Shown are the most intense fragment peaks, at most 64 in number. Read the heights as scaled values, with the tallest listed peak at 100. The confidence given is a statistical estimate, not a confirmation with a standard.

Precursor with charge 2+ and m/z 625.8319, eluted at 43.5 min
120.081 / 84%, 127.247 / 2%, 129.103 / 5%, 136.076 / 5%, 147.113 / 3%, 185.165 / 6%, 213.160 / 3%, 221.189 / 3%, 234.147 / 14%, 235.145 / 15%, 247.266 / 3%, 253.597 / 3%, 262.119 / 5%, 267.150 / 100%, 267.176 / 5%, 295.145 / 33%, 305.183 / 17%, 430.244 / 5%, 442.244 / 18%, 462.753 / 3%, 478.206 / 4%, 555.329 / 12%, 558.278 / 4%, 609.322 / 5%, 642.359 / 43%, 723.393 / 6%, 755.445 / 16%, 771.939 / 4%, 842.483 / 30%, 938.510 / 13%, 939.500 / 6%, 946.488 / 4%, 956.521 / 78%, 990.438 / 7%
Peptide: FFNSLSLHASK - confident, 99%
Mods: none | Monoisotopic mass: 1249.6455 Da | Mass error: +3.0 ppm | Cleavages seen: 9 of 10 | Protein match: Conserved oligomeric Golgi complex subunit 6 (COG6, Q9Y2V7) | Protein positions: 414-424 | Taxon: Homo sapiens | Observed mass: 1249.649 Da | Order taken from the database: none
Assigned peaks: y1 = 147.113, y2 = 234.147, y3 = 305.183, y4 = 442.244, y5 = 555.329, y6 = 642.359, y7 = 755.445, y8 = 842.483, y9 = 956.521, b2 = 295.145, b8 = 946.488, y1-H2O = 129.103, y9-H2O = 938.510, y9-NH3 = 939.500, b4-H2O = 478.206, a2 = 267.150, internal-FN = 262.119, immonium F = 120.081

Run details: The sample comes from Homo sapiens. Note that fragmentation was by HCD.